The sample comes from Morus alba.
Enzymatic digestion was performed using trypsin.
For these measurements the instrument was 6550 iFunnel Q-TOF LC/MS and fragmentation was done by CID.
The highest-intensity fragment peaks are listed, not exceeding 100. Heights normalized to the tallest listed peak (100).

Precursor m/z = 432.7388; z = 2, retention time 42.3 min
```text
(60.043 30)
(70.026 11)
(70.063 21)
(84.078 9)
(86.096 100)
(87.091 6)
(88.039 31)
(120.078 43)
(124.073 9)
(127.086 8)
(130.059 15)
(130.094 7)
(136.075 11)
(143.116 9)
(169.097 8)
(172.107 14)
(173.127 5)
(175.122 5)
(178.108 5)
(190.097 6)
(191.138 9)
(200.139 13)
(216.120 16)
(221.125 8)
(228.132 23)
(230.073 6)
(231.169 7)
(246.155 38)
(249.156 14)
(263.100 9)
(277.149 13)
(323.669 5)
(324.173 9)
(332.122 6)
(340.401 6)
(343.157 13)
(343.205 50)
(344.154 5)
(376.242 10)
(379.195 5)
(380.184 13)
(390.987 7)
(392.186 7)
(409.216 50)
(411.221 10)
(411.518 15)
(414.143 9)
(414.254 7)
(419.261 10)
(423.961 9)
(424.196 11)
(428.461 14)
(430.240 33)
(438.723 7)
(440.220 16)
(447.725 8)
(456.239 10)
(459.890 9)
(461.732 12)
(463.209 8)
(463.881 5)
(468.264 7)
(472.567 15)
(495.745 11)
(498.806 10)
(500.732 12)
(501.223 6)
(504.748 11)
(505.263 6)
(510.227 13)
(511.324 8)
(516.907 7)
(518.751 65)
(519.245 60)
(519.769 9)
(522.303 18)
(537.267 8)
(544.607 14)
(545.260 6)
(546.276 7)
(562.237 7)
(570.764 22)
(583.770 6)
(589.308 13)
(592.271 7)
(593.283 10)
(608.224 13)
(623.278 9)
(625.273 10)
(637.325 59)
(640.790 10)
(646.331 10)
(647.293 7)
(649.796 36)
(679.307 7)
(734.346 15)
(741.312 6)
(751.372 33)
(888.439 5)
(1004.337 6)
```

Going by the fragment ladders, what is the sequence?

Precursor: m/z 432.7388; charge: 2+; neutral mass: 863.463 Da.

y ladder (C-terminus first), start = water + proton (19.018):
y1 175.122: +156.104 = R
y3 409.216: +234.094 = a mass that would fit A + Y, or F + S, or H + P
y4 522.303: +113.087 = L/I
y5 637.325: +115.022 = D
y6 751.372: +114.047 = N
From the final y ion to the full peptide (MH+): 113.10 = L/I

In the b series, reading runs from the N-terminus and begins at a proton (1.007):
b2 228.132: +227.125 = a mass that would fit A + R, or L/I + N, or Q + V
b3 343.157: +115.025 = D
b4 456.239: +113.082 = L/I
From: last b ion; to: whole peptide (MH+ - H2O); difference: 390.22 = a stretch of undetermined residues

What the steps support is LNDL[234.094 Da]R; they leave the rest open. I and L are not distinguished.

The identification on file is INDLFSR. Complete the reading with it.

FS accounts for the 234.094 gap (calc. 234.100).
The whole peptide comes to 863.450 Da, against 863.463 measured.

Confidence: probable, 90%
Annotation: 86.10: L/I immonium; 637.33: y5; 409.22: y3; 120.08: F immonium; 751.37: y6; 88.04: D immonium; 60.04: S immonium; 228.13: b2; 522.30: y4; 734.35: y6-NH3; 200.14: a2; 343.16: b3; 456.24: b4; 392.19: y3-NH3; 505.26: y4-NH3; 175.12: y1